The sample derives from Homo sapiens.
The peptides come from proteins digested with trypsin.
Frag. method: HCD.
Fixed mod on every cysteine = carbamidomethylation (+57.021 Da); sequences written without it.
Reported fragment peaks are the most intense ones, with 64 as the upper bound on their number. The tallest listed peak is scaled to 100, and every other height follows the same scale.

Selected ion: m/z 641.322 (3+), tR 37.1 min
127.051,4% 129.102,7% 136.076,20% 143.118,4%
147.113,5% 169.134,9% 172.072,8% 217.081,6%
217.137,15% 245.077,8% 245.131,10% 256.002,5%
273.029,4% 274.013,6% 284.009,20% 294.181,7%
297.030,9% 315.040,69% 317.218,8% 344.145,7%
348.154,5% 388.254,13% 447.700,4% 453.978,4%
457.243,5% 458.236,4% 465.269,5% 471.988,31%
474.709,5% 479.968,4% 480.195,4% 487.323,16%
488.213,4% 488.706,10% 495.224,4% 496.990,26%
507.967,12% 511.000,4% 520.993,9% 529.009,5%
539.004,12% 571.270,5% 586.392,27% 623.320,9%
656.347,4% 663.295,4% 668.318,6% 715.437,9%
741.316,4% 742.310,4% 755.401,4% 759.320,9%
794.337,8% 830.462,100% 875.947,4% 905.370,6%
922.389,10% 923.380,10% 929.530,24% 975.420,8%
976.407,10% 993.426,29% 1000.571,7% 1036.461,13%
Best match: GNTDNKEYAVN(+0.98)EVVAGIK
ID confidence: firm, 99%
PTMs: deamidation on N11
Share of listed intensity explained: 50%
Bond coverage: 11 of 17
Protein's organism: Homo sapiens
Observed mass: 1920.944 Da
Residues whose order the peaks leave open: G1-N2, T3-E7, G16-I17
Annotated peaks:
127.051,4%[?] 129.102,7%[y1-H2O] 136.076,20%[Imm-Y] 143.118,4%[?]
147.113,5%[y1] 169.134,9%[?] 172.072,8%[b2] 217.081,6%[int. TD]
217.137,15%[?] 245.077,8%[int. N(+0.98)E] 245.131,10%[?] 256.002,5%[?]
273.029,4%[?] 274.013,6%[?] 284.009,20%[?] 294.181,7%[?]
297.030,9%[?] 315.040,69%[?] 317.218,8%[y3] 344.145,7%[int. VN(+0.98)E]
348.154,5%[?] 388.254,13%[y4] 447.700,4%[?] 453.978,4%[?]
457.243,5%[?] 458.236,4%[?] 465.269,5%[y9++] 471.988,31%[?]
474.709,5%[?] 479.968,4%[?] 480.195,4%[?] 487.323,16%[y5]
488.213,4%[b9-H2O++] 488.706,10%[b9-NH3++] 495.224,4%[?] 496.990,26%[?]
507.967,12%[?] 511.000,4%[?] 520.993,9%[?] 529.009,5%[?]
539.004,12%[?] 571.270,5%[?] 586.392,27%[y6] 623.320,9%[?]
656.347,4%[?] 663.295,4%[?] 668.318,6%[?] 715.437,9%[y7]
741.316,4%[b7-H2O] 742.310,4%[?] 755.401,4%[?] 759.320,9%[b7]
794.337,8%[?] 830.462,100%[y8] 875.947,4%[y16++] 905.370,6%[b8-NH3]
922.389,10%[b8] 923.380,10%[?] 929.530,24%[y9] 975.420,8%[b9-H2O]
976.407,10%[b9-NH3] 993.426,29%[b9] 1000.571,7%[y10] 1036.461,13%[?]